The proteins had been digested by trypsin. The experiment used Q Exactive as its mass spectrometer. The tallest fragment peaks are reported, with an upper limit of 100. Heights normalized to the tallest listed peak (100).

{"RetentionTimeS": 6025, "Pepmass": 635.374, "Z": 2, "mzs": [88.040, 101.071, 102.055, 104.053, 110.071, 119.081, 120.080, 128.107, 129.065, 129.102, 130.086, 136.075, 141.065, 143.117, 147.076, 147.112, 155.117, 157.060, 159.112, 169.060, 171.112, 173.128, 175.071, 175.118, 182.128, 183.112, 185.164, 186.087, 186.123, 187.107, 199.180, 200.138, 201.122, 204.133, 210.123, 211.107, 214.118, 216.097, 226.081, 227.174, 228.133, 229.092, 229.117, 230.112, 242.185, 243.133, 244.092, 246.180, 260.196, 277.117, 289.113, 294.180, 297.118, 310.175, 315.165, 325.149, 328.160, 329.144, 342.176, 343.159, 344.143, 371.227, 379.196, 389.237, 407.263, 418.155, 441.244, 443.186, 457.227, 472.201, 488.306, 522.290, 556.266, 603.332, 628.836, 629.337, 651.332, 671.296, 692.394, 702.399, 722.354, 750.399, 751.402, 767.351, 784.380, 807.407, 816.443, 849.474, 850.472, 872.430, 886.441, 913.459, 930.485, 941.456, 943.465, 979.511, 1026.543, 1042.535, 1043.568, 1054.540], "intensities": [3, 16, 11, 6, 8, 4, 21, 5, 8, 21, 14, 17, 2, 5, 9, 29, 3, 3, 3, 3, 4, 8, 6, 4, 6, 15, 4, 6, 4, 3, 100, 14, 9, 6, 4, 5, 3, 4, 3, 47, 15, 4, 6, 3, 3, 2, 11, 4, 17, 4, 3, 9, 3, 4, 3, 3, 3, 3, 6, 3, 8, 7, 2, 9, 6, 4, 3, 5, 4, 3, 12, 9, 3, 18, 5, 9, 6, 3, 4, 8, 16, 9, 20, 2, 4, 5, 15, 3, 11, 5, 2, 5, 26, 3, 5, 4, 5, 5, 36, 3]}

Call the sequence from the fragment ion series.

The 2+ precursor ion, m/z 635.374, has neutral mass 1268.733 Da.

y ladder (C-terminus first), start = water + proton (19.018):
y1 147.112: +128.094 = K
y2 260.196: +113.084 = L/I
y3 389.237: +129.041 = E
y4 488.306: +99.069 = V
y5 603.332: +115.026 = D
y6 702.399: +99.067 = V
y7 816.443: +114.044 = N
y8 930.485: +114.042 = N
y9 1043.568: +113.083 = L/I
Remaining mass between the last y ion and MH+: 226.17 = possibly L/I + L/I

Partial sequence: {226.17}LNNVDVELK. L = Leu or Ile.

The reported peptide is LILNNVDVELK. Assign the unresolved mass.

226.17 Da is LI, whose residues add up to 226.168.
The whole peptide comes to 1268.734 Da, against 1268.733 measured.

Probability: 99%
Matched peaks: 88.040 [Imm-D], 102.055 [Imm-E], 129.102 [y1-18], 130.086 [y1-17], 147.112 [y1], 186.123 [internal-NV-28], 199.180 [a2], 200.138 [internal-LN-28], 201.122 [internal-VE-28], 211.107 [internal-VE-18], 214.118 [internal-NV], 227.174 [b2], 228.133 [internal-LN], 229.092 [internal-NN], 229.117 [internal-VE], 242.185 [y2-18], 243.133 [internal-EL], 260.196 [y2], 328.160 [internal-NNV], 329.144 [internal-NVD], 342.176 [internal-LNN], 344.143 [internal-DVE], 371.227 [y3-18], 389.237 [y3], 441.244 [internal-LNNV], 443.186 [internal-NNVD], 457.227 [internal-DVEL], 488.306 [y4], 522.290 [y9^2+], 603.332 [y5], 702.399 [y6], 816.443 [y7], 913.459 [y8-17], 930.485 [y8], 1026.543 [y9-17], 1043.568 [y9]